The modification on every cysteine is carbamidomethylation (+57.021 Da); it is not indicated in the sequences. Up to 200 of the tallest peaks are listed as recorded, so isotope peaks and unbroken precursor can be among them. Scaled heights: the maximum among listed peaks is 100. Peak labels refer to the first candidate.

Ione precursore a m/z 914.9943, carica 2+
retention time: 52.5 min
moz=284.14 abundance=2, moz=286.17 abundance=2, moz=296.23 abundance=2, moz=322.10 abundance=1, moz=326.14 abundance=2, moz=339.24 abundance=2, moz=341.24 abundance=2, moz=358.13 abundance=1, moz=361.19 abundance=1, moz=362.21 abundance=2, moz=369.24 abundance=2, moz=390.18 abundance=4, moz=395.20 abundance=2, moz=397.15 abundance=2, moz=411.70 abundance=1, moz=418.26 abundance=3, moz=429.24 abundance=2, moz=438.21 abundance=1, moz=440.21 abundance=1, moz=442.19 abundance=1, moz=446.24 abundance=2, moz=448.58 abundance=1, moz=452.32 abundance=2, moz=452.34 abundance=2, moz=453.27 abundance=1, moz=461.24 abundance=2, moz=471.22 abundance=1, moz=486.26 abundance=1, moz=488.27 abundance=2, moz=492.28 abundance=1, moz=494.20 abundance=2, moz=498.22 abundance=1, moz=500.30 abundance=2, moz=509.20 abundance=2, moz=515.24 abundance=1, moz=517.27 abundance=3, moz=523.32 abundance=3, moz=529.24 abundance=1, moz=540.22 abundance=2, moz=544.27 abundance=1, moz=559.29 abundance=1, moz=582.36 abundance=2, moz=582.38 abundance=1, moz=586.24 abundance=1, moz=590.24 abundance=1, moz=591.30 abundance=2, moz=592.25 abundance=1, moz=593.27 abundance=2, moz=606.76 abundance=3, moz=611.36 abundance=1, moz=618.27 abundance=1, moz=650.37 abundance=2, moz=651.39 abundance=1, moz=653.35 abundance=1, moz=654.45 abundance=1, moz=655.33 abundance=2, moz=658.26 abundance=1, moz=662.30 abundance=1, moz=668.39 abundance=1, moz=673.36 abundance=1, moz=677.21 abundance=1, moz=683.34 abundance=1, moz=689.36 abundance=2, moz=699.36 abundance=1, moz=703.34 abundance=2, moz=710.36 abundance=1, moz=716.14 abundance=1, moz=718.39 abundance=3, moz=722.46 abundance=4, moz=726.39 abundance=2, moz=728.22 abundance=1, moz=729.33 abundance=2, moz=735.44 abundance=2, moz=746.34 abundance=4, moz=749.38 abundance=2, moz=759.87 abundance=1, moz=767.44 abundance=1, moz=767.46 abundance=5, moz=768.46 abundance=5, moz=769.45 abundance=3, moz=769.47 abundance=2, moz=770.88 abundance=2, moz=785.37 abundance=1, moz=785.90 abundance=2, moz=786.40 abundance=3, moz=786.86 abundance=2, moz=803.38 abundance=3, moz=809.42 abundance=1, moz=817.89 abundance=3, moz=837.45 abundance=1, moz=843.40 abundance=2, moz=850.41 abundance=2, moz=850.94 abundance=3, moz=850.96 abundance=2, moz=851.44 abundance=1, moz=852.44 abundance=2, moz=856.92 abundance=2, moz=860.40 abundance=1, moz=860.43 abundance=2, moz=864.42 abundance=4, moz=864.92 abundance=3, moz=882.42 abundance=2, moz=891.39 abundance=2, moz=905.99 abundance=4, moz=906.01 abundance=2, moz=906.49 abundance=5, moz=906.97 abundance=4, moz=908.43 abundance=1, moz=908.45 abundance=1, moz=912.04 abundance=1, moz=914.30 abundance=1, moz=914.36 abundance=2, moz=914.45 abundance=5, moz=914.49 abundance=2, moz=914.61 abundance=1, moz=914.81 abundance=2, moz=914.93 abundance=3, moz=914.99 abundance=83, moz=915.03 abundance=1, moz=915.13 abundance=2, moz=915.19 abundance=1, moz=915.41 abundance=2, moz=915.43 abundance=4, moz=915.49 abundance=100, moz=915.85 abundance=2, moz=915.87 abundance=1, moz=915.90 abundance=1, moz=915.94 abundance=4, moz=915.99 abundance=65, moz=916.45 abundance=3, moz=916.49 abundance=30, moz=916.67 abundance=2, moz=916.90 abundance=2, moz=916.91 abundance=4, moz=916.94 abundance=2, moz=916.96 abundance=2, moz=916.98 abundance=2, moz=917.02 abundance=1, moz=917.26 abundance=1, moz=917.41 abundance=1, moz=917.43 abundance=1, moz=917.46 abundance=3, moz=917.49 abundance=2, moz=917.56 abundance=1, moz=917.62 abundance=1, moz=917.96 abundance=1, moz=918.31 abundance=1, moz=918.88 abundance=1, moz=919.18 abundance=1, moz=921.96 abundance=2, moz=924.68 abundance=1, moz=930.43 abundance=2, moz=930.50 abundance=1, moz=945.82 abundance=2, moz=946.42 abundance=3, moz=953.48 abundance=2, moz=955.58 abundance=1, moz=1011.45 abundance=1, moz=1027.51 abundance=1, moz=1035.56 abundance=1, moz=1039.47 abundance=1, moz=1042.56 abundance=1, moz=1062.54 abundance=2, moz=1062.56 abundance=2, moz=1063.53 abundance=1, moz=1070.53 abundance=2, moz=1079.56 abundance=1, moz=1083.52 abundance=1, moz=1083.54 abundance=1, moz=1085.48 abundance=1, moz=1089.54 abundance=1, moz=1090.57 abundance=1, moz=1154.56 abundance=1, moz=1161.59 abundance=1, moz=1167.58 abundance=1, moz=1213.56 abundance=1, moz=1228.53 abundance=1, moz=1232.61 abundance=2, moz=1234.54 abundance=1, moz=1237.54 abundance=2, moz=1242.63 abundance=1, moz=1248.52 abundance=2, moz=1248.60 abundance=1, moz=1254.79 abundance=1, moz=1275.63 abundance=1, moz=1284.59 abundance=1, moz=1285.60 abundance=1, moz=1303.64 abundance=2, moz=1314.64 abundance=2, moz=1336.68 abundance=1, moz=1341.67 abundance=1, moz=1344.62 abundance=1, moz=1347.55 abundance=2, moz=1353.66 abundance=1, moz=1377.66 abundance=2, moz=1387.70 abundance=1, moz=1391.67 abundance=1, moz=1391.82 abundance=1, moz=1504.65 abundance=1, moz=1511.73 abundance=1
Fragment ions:
y6 673.36
y10 1161.59
y12 1377.66
y15^2 850.94
b3 339.24
b4 452.32
b6 668.39
b7 767.46
y7-17 785.37
b13-18^2 726.39
precursor-18^2 905.99
precursor-17^2 906.49
precursor^2 914.99
y15^2 isotope 851.44
Candidate sequences:
* KPLLESVPYEEALANR (good)
Chemical formula: C82H133N21O26 | Monoisotopic mass: 1827.9731 Da | Matched intensity: 18% | Bonds covered: 6 of 15 | Protein: Protein phosphatase 1 regulatory subunit 21 (PPP1R21, Q6ZMI0) | Protein positions: 533-548 | Organism: Homo sapiens

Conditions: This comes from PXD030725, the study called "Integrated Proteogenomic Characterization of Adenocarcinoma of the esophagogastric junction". Sampled organism(s): Homo sapiens. The sample: material: esophagogastric junction tissue. The sample was digested using trypsin. MS used: autoflex.